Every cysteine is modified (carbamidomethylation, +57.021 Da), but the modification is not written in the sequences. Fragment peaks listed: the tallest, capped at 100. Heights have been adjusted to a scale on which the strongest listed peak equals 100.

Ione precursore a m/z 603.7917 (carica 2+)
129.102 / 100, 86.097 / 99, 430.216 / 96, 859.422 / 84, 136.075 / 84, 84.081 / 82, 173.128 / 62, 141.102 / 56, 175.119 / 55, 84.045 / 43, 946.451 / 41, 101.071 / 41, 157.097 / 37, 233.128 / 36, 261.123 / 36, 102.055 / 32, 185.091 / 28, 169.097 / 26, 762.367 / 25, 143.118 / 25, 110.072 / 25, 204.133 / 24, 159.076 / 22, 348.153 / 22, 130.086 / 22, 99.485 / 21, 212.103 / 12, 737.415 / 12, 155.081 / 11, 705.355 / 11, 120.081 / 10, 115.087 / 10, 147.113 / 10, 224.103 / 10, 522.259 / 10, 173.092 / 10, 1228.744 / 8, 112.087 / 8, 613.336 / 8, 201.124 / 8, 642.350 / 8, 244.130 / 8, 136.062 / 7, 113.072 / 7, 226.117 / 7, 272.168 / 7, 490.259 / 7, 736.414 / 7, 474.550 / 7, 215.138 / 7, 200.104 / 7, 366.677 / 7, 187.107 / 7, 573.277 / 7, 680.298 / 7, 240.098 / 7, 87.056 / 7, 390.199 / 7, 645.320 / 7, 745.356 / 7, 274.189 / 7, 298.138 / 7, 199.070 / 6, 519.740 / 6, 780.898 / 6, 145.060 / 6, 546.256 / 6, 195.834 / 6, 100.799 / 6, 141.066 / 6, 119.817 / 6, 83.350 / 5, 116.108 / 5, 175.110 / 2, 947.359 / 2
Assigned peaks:
430.216,y8 2+
859.422,y8
136.075,Y immonium
175.119,y1
84.045,E-H2O immonium
946.451,y9
101.071,Q immonium
233.128,a2
261.123,b2
102.055,E immonium
762.367,y7
348.153,b3
705.355,y6
522.259,y10 2+
112.087,R-NH3 immonium
490.259,y4
745.356,y7-NH3
274.189,y2
Leading candidate: YPSPGSQESVR
P(correct): 0.99
Runners-up: -
Modifications: none | Formula: C51H79N15O19 | Theoretical neutral mass: 1205.5677 Da | Error: +1.0 ppm | Explained intensity: 41% | Bonds covered: 8 of 10 | Taxon: Phaeodactylum tricornutum | Precursor neutral mass: 1205.569 Da

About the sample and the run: Sample origin: Phaeodactylum tricornutum. The study follows the in vivo localisation of fluorescently tagged iron starvation induced proteins in the diatom Phaeodactylum tricornutum under different iron sources and iron status. A global proteomic analysis compared iron-deficient cells with iron-deficient cells exposed to the siderophore-analogue gallium-desferrichrome (Ga(III)-DFCH) to identify cellular responses to siderophores. Protease for the digest: trypsin. The peptides were measured on Q Exactive Plus.